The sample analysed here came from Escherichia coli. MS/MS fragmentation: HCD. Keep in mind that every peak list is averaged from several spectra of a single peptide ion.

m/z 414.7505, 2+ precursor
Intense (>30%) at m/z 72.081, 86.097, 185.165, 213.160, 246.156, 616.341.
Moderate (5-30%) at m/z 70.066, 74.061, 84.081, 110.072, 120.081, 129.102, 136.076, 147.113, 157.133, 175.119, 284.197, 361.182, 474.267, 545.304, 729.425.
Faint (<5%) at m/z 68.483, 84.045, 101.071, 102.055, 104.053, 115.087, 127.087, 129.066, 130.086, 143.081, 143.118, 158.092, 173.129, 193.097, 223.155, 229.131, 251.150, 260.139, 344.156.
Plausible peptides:
- VLAAIDAR - 99%
Protein: tRNA threonylcarbamoyladenosine biosynthesis protein TsaB (tsaB, P76256)
Location: 111-118
Protein's organism: Escherichia coli
Stretches of unproven order: none
Marked peaks: [(175.119, "y1"), (246.156, "y2"), (361.182, "y3"), (474.267, "y4"), (545.304, "y5"), (616.341, "y6"), (729.425, "y7"), (213.160, "b2"), (284.197, "b3"), (158.092, "y1-NH3"), (229.131, "y2-NH3"), (344.156, "y3-NH3"), (185.165, "a2"), (115.087, "internal-AA-CO"), (143.081, "internal-AA"), (72.081, "imm V"), (86.097, "imm L/I")]